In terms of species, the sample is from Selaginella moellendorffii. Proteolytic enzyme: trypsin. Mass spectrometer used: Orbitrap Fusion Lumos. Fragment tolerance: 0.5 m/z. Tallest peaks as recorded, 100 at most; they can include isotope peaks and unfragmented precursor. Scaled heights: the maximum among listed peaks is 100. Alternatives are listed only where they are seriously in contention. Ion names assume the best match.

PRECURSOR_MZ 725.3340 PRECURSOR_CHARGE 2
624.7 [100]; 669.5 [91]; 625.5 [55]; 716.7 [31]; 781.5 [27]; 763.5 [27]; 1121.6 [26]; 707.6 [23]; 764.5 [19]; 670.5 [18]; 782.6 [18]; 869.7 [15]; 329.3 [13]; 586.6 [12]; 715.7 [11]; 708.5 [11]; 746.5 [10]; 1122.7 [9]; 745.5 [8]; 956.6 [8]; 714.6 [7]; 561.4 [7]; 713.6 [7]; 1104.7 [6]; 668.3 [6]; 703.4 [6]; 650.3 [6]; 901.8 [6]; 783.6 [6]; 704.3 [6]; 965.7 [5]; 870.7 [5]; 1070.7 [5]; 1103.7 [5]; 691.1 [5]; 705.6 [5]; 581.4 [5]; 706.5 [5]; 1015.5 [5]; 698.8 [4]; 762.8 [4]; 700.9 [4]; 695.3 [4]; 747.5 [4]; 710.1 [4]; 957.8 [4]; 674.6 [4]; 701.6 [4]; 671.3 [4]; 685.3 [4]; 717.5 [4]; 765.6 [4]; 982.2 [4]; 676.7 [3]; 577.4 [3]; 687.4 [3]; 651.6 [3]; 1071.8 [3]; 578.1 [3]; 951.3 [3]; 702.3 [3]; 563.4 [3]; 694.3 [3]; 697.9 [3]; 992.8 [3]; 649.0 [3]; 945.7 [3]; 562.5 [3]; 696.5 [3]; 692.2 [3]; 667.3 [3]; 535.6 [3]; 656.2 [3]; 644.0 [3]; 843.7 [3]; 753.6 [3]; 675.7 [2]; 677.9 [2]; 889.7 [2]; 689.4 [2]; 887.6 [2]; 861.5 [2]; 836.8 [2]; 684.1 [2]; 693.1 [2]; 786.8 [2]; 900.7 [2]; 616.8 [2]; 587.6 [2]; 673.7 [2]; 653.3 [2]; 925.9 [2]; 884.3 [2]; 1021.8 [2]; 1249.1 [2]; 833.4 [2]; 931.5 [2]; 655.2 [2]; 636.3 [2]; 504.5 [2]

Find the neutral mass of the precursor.
Neutral mass = 2 × (m/z − 1.00728) = 1448.653 Da.

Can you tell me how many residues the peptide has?
Peptide length = 13 residues.

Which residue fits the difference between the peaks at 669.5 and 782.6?
Observed 113.1, residue mass 113.1, matched to leucine or isoleucine (L/I).

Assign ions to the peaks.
[(329.3, "y3 +PGR"), (669.5, "y6 +PNE"), (782.6, "y7 +L"), (869.7, "y8 +S"), (956.6, "y9 +S"), (1070.7, "y10 +N"), (586.6, "y11^2 +T"), (581.4, "b5"), (781.5, "b7 +SL"), (1121.6, "b10 +PNE"), (563.4, "b5-H2O"), (763.5, "b7-H2O"), (861.5, "b8-NH3"), (716.7, "prec-H2O^2"), (670.5, "y6 isotope"), (783.6, "y7 isotope"), (870.7, "y8 isotope"), (957.8, "y9 isotope"), (1071.8, "y10 isotope"), (1122.7, "b10 isotope")]

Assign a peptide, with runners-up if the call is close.
DYTNSSLPNEPGR
Estimated probability: 0.99

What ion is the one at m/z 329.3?
At m/z 329.3 the ion is y3, which denotes the last 3 residues (PGR), charge 1+.

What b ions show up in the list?
b5, b7 and b10.

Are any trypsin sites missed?
None present.

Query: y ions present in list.
y3, y6, y7, y8, y9, y10 and y11.